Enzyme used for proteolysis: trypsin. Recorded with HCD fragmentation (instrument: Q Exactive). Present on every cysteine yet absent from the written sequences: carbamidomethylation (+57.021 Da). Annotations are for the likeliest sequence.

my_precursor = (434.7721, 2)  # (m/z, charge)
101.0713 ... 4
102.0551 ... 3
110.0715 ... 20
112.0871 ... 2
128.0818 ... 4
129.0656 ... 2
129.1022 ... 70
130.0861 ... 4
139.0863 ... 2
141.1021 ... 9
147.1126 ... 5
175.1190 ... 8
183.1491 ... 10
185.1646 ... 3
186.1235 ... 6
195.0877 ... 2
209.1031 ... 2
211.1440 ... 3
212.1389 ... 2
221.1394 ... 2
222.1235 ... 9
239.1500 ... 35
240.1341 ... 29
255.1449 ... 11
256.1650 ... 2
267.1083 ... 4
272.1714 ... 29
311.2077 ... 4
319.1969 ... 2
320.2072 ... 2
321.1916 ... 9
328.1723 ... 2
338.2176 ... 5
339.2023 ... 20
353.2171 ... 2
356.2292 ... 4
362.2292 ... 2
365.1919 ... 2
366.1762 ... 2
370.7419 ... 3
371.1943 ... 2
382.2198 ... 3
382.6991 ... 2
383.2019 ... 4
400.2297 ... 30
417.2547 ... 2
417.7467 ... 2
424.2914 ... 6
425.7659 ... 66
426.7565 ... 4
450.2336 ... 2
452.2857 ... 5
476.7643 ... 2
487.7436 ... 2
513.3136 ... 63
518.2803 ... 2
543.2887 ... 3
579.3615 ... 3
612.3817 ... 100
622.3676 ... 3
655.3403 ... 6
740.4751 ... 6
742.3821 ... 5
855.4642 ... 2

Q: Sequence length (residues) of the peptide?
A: The peptide is 7 residues long.

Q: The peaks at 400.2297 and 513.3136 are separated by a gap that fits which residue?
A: The gap is 113.0839, which matches leucine or isoleucine (L/I), residue mass 113.0841.

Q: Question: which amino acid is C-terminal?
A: The residue is arginine (R).

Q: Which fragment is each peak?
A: y(1) = 175.1190 | y(2) = 272.1714 | y(3) = 400.2297 | y(4) = 513.3136 | y(5) = 612.3817 | y(6) = 740.4751 | y(6)(2+) = 370.7419 | b(3) = 356.2292 | y(2)-NH3 = 255.1449 | y(3)-H2O = 382.2198 | y(3)-NH3 = 383.2019 | y(6)-NH3(2+) = 362.2292 | b(2)-H2O = 239.1500 | b(2)-NH3 = 240.1341 | b(3)-H2O = 338.2176 | b(3)-NH3 = 339.2023 | b(4)-NH3 = 452.2857 | b(5)-H2O = 579.3615 | a(1) = 101.0713 | parent-H2O(2+) = 425.7659 | imm(R-NH3) = 112.0871

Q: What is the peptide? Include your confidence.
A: QKVIQPR, confident, 99%

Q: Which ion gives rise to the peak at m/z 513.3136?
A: The peak at m/z 513.3136 is the ion y(4), which here means the last 4 residues (IQPR), charge 1+.

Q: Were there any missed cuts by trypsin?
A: 1 missed, following K2.

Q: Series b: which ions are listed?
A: b3.